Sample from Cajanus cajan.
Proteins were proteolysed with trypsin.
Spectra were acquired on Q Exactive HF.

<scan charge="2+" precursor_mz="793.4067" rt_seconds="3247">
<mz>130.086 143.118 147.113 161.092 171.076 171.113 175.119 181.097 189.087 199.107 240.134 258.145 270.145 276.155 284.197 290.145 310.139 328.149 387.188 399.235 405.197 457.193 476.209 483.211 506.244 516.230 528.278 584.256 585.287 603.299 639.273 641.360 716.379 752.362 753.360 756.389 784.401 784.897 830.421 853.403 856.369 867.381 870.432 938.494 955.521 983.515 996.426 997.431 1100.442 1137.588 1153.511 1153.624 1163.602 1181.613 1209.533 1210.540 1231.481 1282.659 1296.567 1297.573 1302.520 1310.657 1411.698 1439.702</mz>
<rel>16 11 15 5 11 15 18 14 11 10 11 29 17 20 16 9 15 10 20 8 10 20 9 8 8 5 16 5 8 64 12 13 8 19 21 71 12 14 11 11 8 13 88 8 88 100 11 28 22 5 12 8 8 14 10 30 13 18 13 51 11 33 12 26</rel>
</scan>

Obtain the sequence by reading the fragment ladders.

The precursor at m/z 793.4067, charge 2+, has a neutral mass of 1584.799 Da.

y-ion series, C-terminus onward, starting at 19.018 (water plus a proton):
y1 147.113: +128.095 = K
y2 276.155: +129.042 = E
y3 405.197: +129.042 = E
y4 506.244: +101.047 = T
y5 603.299: +97.055 = P
y6 716.379: +113.080 = L/I
y7 830.421: +114.042 = N
Difference between MH+ and the last y ion: 755.39 = a gap, not read here

The b series is read from the N-terminus and starts from a proton (1.007):
b ion 399.235: +398.228 = a gap, not read here
b ion 528.278: +129.043 = E
b ion 641.360: +113.082 = L/I
b ion 756.389: +115.029 = D
b ion 870.432: +114.043 = N
b ion 983.515: +113.083 = L/I
b ion 1181.613: +198.098 = perhaps P + T (order unknown)
b ion 1310.657: +129.044 = E
b ion 1439.702: +129.045 = E
Delta mass, final b ion to full peptide (MH+ minus water): 128.09 = K

The steps fix (398.228 Da)ELDNLPTEEK, where a mass stands for residues that they leave open. L = Leu or Ile.

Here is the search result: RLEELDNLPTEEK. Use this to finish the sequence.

398.228: RLE, 398.228 by calculation
The peptide's calculated mass is 1584.800 Da.

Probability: 0.99
Peak assignments: 130.086 (y1-NH3); 147.113 (y1); 171.113 (internal PT-CO); 181.097 (internal PT-H2O); 199.107 (internal PT); 258.145 (y2-H2O); 276.155 (y2); 310.139 (internal PTE-H2O); 328.149 (internal PTE); 387.188 (y3-H2O); 399.235 (b3); 405.197 (y3); 457.193 (internal PTEE); 506.244 (y4); 528.278 (b4); 585.287 (y5-H2O); 603.299 (y5); 641.360 (b5); 716.379 (y6); 756.389 (b6); 784.401 (precursor-H2O++); 784.897 (precursor-NH3++); 830.421 (y7); 853.403 (b7-NH3); 870.432 (b7); 955.521 (a8); 983.515 (b8); 1153.624 (a10); 1163.602 (b10-H2O); 1181.613 (b10); 1282.659 (a11); 1310.657 (b11); 1411.698 (y12-H2O); 1439.702 (b12)
Apparently also in the isolation window: STVSGGVEDIYGEDR (2+, m/z 792.36): 175.119 (y1); 189.087 (b2); 290.145 (y2); 476.209 (y4); 639.273 (y5); 752.362 (y6); 867.381 (y7); 996.426 (y8); 1209.533 (y11); 1296.567 (y12)